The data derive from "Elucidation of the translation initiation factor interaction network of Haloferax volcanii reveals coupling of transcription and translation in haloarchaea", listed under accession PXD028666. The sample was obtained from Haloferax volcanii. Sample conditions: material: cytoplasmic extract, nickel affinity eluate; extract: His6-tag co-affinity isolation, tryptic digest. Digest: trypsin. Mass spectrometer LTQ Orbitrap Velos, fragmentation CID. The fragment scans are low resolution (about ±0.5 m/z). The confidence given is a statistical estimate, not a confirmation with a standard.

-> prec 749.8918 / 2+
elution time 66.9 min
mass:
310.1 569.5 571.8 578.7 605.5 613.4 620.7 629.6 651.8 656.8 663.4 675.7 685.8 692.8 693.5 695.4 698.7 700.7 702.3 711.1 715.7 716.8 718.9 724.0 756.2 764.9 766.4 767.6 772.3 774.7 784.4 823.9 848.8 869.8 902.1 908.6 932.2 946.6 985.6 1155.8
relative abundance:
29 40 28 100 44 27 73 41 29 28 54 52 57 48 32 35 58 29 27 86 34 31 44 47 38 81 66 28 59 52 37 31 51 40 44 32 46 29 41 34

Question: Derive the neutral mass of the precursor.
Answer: The neutral mass is 1497.769 Da, from (m/z − 1.00728) × 2.

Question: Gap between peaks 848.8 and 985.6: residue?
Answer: The gap is 136.8, which matches histidine (H), residue mass 137.1.

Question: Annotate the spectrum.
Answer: y5 = 620.7, y7 = 848.8, y8 = 985.6, y10 = 1155.8, y10^2 = 578.7, b7 = 766.4, b7 iso1 = 767.6

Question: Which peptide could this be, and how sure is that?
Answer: {"NNDGLHDLGIRFK": "99%"}

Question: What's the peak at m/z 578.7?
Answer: The ion observed at m/z 578.7 is y10^2. It represents the last 10 residues (GLHDLGIRFK), charge 2+.